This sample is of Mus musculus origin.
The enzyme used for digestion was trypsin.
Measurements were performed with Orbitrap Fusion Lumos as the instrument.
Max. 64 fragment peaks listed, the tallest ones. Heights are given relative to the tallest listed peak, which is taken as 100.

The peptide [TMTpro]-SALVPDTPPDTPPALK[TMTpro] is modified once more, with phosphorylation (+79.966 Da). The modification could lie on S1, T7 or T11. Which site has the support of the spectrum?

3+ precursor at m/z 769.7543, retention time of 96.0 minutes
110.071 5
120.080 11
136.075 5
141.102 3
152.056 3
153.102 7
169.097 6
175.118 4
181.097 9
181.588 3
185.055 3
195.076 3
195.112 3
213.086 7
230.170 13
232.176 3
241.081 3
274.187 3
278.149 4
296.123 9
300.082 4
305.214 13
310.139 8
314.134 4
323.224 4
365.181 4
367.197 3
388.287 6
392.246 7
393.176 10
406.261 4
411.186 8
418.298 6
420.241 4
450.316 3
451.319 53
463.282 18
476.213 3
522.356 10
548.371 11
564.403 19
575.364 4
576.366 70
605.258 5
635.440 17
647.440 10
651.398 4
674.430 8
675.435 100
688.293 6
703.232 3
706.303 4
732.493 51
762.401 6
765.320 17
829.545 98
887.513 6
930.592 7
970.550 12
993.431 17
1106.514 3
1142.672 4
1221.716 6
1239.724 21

The modification sits at T7, so the peptide is [TMTpro]-SALVPDT[Phospho]PPDTPPALK[TMTpro]. Take y6 at 930.592, y8 at 1142.672 and y9 at 1239.724: this evidence fits T7 and not T11. The evidence from b2 at 463.282, b3 at 576.366 and b4 at 675.435 fits T7 and not S1.

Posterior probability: 0.99
Peaks accounted for: 675.435 -> b4 | 829.545 -> y5 | 576.366 -> b3 | 451.319 -> y1 | 732.493 -> y4 | 1239.724 -> y9 | 564.403 -> y2 | 463.282 -> b2 | 635.440 -> y3 | 305.214 -> intact tag | 970.550 -> b7-98 | 548.371 -> a3 | 647.440 -> a4 | 296.123 -> internal-PDT-18 | 411.186 -> internal-PPDT | 310.139 -> internal-PPD | 392.246 -> b1 | 213.086 -> internal-PD | 930.592 -> y6 | 169.097 -> internal-PA | 1221.716 -> y9-18 | 887.513 -> b6 | 1142.672 -> y8 | 314.134 -> internal-PDT | 141.102 -> internal-PA-28 | 195.112 -> internal-PP | 367.197 -> internal-TPPA | 703.232 -> internal-PDT[Phospho]PPD